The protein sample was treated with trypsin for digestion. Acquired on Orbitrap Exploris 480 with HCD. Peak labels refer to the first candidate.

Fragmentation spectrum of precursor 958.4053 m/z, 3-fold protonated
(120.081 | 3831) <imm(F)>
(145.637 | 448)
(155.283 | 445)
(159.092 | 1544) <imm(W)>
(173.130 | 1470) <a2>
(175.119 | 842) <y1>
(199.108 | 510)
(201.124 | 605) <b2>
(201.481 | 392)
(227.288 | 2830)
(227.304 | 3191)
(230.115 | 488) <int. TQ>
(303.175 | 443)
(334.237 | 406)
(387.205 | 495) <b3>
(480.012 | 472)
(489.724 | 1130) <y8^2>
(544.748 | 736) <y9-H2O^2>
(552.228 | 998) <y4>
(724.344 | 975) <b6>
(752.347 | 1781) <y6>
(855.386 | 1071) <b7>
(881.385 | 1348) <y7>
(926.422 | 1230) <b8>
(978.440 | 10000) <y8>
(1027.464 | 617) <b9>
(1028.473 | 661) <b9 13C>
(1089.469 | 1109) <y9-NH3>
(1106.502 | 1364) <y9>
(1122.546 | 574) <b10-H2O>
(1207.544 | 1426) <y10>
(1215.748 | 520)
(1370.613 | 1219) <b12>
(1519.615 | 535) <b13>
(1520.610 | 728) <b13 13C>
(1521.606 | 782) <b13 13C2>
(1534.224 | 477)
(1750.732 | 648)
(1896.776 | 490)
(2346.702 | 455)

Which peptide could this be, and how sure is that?
SLWAEHMATLDDC[Methylthio]FTQPESIEC[Methylthio]VR
Match confidence: very strong, 99%